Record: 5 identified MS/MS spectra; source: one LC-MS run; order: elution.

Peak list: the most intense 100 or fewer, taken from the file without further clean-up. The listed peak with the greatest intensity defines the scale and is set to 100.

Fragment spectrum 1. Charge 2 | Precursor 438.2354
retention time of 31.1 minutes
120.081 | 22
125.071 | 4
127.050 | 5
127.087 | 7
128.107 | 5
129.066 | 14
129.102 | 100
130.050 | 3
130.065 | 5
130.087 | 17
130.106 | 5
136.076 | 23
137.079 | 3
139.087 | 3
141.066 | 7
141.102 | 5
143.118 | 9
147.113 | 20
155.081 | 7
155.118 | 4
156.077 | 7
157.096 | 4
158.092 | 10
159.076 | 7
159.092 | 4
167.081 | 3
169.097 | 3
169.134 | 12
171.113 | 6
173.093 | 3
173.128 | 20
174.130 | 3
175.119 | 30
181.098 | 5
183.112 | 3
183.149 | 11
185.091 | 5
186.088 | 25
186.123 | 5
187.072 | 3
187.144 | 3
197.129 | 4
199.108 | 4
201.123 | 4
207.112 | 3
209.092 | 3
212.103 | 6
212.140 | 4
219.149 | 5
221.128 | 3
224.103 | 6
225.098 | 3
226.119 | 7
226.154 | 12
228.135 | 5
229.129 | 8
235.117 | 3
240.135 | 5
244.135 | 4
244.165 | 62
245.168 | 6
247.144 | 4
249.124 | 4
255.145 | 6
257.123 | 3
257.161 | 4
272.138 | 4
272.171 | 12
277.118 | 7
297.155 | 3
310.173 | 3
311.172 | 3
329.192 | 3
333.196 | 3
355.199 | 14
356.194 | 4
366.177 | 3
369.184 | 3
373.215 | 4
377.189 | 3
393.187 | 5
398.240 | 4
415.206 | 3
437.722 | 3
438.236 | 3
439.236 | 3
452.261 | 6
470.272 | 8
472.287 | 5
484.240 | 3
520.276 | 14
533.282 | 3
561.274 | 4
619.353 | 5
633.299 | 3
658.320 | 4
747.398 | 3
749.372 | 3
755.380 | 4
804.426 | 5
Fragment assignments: 147.113 y1 +K, 244.165 y2 +P, 520.276 y4 +FE, 619.353 y5 +V, 310.173 y5 2+, 747.398 y7 +GA, 804.426 y8 +G, 129.066 b2 +AG, 186.088 b3 +G, 257.123 b4 +A, 356.194 b5 +V, 129.102 y1-H2O, 130.087 y1-NH3, 226.154 y2-H2O, 355.199 y3-H2O, 158.092 a3, 229.129 a4, 438.236 parent 2+, 228.135 internal GAV, 120.081 immonium F, 245.168 y2 M+1
Best match: AGGAVFEPK
Match confidence: confident, 99%

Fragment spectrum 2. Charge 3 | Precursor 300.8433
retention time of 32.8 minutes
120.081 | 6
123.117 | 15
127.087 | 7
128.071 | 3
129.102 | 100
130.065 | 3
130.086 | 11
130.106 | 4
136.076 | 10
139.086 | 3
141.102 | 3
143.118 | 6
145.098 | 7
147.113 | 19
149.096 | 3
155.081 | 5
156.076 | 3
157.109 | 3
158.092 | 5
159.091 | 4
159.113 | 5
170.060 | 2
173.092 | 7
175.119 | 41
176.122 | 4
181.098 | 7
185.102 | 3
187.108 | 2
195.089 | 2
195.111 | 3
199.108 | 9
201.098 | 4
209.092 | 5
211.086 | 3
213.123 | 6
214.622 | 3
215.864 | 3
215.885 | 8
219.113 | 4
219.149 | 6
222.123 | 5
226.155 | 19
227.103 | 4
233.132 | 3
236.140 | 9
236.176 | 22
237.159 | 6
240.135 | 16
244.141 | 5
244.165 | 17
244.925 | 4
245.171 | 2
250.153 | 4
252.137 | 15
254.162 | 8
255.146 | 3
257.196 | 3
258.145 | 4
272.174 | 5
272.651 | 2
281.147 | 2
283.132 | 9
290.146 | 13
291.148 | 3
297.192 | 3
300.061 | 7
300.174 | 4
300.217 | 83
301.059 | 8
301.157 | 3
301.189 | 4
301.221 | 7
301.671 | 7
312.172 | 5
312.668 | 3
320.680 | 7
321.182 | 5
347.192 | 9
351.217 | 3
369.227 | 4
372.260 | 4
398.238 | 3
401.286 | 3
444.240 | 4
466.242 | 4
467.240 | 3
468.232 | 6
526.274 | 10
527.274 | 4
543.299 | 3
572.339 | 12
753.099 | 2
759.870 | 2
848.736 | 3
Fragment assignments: 147.113 y1 +K, 244.165 y2 +P, 258.145 b2 +KE, 129.102 y1-H2O, 130.086 y1-NH3, 226.155 y2-H2O, 297.192 y3-H2O, 240.135 b2-H2O, 130.106 y1-H2O M+1
Best match: KEKEAAPK
Match confidence: probable, 85%

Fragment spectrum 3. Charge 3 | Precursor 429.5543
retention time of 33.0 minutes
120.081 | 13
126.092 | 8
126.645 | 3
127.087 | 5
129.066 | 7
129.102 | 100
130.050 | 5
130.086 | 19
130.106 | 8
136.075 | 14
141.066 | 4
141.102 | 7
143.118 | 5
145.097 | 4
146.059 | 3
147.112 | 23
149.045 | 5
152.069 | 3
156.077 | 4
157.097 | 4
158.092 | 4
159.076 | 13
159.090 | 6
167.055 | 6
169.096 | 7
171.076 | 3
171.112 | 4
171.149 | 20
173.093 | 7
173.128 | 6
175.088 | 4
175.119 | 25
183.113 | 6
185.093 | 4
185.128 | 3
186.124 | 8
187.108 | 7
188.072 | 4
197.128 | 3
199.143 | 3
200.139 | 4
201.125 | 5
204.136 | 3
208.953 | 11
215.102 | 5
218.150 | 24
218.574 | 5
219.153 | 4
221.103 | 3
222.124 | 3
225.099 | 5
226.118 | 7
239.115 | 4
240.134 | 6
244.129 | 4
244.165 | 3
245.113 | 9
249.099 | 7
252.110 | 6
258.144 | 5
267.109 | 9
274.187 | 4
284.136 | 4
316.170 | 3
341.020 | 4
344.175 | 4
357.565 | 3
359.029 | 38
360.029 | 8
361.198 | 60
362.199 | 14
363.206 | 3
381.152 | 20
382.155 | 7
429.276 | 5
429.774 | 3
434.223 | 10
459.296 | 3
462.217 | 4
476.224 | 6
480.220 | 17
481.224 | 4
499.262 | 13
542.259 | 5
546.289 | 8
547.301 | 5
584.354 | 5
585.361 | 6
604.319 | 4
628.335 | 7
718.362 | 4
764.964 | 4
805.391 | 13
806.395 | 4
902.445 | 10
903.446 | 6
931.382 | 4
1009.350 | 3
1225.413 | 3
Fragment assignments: 175.119 y1 +R, 361.198 y2 +W, 476.224 y3 +D, 604.319 y4 +K, 718.362 y5 +N, 805.391 y6 +S, 902.445 y7 +P, 199.143 b2 +VV, 158.092 y1-NH3, 171.149 a2, 542.259 internal PSNKD, 159.090 immonium W, 362.199 y2 M+1, 363.206 y2 M+2, 806.395 y6 M+1, 903.446 y7 M+1
Best match: VVDAPSNKDWR
Match confidence: confident, 99%

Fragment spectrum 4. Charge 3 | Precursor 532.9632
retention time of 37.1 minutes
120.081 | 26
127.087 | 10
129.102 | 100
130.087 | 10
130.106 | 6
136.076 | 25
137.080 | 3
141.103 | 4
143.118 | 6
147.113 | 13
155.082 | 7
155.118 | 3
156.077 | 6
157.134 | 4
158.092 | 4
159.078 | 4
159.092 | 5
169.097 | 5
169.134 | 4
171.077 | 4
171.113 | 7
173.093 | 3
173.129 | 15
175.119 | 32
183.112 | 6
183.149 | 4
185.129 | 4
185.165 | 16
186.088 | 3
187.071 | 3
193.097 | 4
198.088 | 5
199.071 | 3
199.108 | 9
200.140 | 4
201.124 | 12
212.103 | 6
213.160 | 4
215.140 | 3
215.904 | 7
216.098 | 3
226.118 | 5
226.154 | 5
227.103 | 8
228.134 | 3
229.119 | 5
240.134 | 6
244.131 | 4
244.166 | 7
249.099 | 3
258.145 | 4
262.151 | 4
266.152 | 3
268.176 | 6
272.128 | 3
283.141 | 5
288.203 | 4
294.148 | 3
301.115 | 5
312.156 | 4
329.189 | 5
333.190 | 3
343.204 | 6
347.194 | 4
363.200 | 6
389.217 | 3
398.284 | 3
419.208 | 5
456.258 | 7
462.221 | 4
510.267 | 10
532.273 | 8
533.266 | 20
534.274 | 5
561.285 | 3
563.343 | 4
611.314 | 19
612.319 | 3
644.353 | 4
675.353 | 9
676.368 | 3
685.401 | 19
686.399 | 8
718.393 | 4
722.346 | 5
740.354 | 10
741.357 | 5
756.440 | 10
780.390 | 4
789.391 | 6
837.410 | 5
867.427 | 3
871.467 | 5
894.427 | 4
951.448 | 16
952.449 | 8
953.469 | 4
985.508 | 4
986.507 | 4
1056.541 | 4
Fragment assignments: 175.119 y1 +R, 389.217 y3 +VD, 685.401 y6 +PAK, 343.204 y6 2+, 756.440 y7 +A, 871.467 y8 +D, 985.508 y9 +N, 1056.541 y10 +A, 213.160 b2 +LV, 158.092 y1-NH3, 185.165 a2, 686.399 y6 M+1, 986.507 y9 M+1
Best match: LVQSLANDAPAKVDR
Match confidence: confident, 99%

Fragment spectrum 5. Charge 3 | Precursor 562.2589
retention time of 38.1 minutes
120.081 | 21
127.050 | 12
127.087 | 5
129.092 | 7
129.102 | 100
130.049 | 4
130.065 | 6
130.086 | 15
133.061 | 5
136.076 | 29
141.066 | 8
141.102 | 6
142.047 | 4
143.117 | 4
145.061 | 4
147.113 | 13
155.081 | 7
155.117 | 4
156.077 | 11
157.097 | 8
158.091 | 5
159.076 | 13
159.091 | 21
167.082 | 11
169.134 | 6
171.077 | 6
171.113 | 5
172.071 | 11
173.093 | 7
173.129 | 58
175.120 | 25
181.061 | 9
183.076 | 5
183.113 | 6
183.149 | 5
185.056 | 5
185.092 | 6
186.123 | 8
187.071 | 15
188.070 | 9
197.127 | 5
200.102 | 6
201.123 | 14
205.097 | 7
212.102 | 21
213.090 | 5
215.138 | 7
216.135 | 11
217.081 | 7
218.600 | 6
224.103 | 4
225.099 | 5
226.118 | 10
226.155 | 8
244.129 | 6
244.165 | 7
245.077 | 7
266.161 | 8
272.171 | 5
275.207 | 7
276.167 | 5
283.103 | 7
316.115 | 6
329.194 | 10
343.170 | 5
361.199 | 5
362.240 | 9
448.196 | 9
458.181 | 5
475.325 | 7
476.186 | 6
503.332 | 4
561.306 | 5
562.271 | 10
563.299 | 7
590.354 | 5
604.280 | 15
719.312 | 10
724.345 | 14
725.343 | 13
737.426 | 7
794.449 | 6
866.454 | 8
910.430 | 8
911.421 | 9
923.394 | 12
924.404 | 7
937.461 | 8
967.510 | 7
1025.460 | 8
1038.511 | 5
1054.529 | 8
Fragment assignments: 147.113 y1 +K, 275.207 y2 +K, 362.240 y3 +S, 475.325 y4 +I, 590.354 y5 +D, 737.426 y6 +F, 866.454 y7 +E, 967.510 y8 +T, 1054.529 y9 +S, 145.061 b2 +GS, 129.102 y1-H2O, 130.086 y1-NH3, 127.050 b2-H2O, 120.081 immonium F
Best match: GSDEGNASTEFDISKK
Match confidence: probable, 90%

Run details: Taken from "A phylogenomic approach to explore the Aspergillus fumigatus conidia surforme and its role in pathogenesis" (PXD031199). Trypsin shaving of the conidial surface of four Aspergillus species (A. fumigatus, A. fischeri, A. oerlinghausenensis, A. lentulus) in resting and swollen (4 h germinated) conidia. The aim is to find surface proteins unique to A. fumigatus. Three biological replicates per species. Trypsin shaving of 1e9 conidia for 5 min at 37 C, filtered, acidified, dried; nanoLC (C18, 90 min gradient) on Q Exactive HF, Top15 DDA, positive mode. Conditions of this sample: material: conidial surface peptides (trypsin shaving); medium: potato dextrose agar. Enzymatic digestion was performed using trypsin. Note that the instrument was Q Exactive HF.